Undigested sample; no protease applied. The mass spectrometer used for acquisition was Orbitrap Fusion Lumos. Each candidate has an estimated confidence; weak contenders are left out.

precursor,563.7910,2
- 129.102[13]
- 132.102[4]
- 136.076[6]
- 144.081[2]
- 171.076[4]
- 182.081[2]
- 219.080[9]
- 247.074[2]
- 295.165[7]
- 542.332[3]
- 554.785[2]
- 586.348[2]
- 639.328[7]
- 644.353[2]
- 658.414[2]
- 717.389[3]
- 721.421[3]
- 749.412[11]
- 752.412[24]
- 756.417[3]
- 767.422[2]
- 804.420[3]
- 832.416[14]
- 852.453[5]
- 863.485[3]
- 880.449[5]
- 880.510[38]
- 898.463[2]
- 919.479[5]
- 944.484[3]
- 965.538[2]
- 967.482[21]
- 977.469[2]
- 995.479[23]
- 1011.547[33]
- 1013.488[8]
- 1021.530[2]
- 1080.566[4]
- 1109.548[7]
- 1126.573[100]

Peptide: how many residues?
Its length is 9 residues.

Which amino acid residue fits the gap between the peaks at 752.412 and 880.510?
Gap 128.098: lysine (K), residue mass 128.095.

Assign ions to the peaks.
132.10 → y1
295.17 → y2
639.33 → y5
752.41 → y6
880.51 → y7
1011.55 → y8
247.07 → b2
644.35 → b5
832.42 → b7
995.48 → b8
863.49 → y7-NH3
977.47 → b8-H2O
219.08 → a2
804.42 → a7
967.48 → a8
554.79 → prec-H2O++
1126.57 → prec
136.08 → Imm-Y

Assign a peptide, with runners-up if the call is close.
#1 DMKLRGMYI, near certain, 99%

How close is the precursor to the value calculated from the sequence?
The mass error is 0.0 ppm, as the calculated m/z is 563.7910.

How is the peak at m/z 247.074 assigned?
m/z 247.074 corresponds to b2, i.e. the first 2 residues (DM), charge 1+.